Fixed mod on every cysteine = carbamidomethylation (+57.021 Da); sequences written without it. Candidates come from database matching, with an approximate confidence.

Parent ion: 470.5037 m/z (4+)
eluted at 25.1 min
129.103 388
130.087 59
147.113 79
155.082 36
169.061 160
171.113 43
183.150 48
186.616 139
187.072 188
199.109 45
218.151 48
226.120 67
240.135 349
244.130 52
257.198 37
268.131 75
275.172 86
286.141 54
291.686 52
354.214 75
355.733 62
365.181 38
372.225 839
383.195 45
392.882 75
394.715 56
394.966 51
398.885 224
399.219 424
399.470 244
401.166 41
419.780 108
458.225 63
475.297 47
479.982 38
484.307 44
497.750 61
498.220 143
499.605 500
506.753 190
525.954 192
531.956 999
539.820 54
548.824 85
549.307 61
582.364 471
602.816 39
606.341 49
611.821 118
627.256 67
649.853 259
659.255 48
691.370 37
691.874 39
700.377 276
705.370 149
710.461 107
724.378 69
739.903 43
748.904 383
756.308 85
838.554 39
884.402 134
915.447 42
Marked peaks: [(129.103, "y1-18"), (130.087, "y1-17"), (147.113, "y1"), (155.082, "int. PG"), (169.061, "b2-18"), (171.113, "int. PT-28"), (186.616, "y4^2+"), (187.072, "b2"), (199.109, "int. PT"), (218.151, "y2"), (226.120, "int. PGA"), (257.198, "int. KK"), (268.131, "b3-18"), (275.172, "y3"), (286.141, "b3"), (291.686, "y6^2+"), (354.214, "y4-18"), (355.733, "y7^2+"), (365.181, "b4-18"), (372.225, "y4"), (383.195, "b4"), (399.219, "y15^4+"), (399.470, "y15^4+ isotope"), (401.166, "int. PTSD"), (419.780, "y8^2+"), (475.297, "y9-18^2+"), (484.307, "y9^2+"), (498.220, "int. PPTSD"), (499.605, "y14^3+"), (531.956, "y15^3+"), (539.820, "y10-18^2+"), (548.824, "y10^2+"), (582.364, "y6"), (606.341, "y11^2+"), (649.853, "y12^2+"), (659.255, "int. PTSDEE"), (691.370, "y13-18^2+"), (691.874, "y13-18^2+ isotope"), (700.377, "y13^2+"), (710.461, "y7"), (739.903, "y14-18^2+"), (748.904, "y14^2+"), (838.554, "y8")]
Best hit: EGVPPTSDEEKKPIPGAK
Conf.: confident
Error: +6.5 ppm | Backbone bonds with an ion: 15 of 17 | Protein: Small muscular protein (SMPX, Q9UHP9) | Location: 44-61 | Species: Homo sapiens | Precursor neutral mass: 1877.986 Da | Residues whose order the peaks leave open: E1-G2, P13-I14

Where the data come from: Sample: Homo sapiens. The experiment used HCD for fragmentation.